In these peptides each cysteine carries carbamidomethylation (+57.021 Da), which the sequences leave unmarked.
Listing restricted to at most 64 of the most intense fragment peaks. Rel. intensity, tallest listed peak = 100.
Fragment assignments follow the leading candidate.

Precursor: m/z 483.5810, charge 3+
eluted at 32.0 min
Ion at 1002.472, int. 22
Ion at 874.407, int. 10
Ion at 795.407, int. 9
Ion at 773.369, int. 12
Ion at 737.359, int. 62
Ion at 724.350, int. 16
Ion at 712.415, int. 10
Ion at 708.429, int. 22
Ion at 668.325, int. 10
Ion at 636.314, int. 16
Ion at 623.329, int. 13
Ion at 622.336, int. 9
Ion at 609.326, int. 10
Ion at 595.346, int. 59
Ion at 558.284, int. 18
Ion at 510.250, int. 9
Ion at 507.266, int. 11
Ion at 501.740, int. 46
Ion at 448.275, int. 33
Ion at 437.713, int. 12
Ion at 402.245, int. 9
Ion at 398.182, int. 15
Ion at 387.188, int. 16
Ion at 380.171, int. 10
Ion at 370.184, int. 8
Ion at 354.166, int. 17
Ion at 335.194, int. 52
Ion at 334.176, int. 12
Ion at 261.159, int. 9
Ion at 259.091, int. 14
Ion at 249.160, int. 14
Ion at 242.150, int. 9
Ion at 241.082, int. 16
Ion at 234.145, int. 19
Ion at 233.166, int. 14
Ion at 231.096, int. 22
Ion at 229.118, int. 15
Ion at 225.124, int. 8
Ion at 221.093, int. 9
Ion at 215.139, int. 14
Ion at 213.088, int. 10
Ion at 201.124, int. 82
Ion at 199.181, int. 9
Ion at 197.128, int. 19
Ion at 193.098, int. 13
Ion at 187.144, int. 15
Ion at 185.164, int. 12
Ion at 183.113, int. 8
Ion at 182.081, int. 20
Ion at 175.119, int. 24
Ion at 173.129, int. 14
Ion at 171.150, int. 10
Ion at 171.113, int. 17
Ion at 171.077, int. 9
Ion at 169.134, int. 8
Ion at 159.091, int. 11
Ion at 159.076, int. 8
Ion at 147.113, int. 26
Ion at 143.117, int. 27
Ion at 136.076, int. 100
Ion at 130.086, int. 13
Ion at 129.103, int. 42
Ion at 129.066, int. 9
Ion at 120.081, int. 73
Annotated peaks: 175.119 [y(1)+ +R] | 507.266 [y(4)+ +QFG] | 636.314 [y(5)+ +E] | 773.369 [y(6)+ +H] | 387.188 [y(6)++] | 874.407 [y(7)+ +T] | 437.713 [y(7)++] | 1002.472 [y(9)+ +GA] | 501.740 [y(9)++] | 558.284 [y(10)++ +I] | 668.325 [y(12)++ +GY] | 171.113 [b(2)+ +LG] | 334.176 [b(3)+ +Y] | 795.407 [b(8)-H2O+] | 143.117 [a(2)+] | 242.150 [int IGA] | 120.081 [F immonium] | 136.076 [Y immonium]
Proposed peptides:
  LGYIGATHEQFGR: 0.99
Molecular formula: C65H97N19O19 | Calculated mass: 1447.7208 Da | Error: +0.2 ppm | Precursor neutral mass: 1447.721 Da

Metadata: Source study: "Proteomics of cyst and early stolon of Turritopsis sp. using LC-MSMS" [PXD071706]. Recorded for this sample: organism: Turritopsis sp; material: cyst; treatment: mechanical injury. The digest was prepared with trypsin. Which instrument and fragmentation? LTQ Orbitrap and HCD.